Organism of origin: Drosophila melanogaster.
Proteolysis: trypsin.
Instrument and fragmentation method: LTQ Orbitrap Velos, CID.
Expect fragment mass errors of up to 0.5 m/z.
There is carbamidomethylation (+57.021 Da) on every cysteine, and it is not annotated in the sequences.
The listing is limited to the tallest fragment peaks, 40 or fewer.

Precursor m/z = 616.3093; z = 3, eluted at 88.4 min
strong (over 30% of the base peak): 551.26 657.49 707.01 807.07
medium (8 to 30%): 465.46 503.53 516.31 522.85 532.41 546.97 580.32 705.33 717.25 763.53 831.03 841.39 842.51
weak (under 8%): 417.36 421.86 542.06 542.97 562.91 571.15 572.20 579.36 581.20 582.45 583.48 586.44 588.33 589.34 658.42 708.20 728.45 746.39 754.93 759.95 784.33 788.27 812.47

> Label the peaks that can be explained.
465.46: y8++ | 503.53: b10++ or y14-H2O+++ | 516.31: b5-H2O | 522.85: y9++ | 551.26: y10++ | 657.49: y12++ | 705.33: y6 | 707.01: y13++ | 728.45: b7-H2O | 746.39: b7 | 763.53: y14++ | 807.07: y15++ | 842.51: y7 or y16++

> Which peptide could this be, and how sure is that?
YASIVVLGDSHLCAEGR
Posterior probability: 0.99

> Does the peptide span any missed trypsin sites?
No missed cleavages.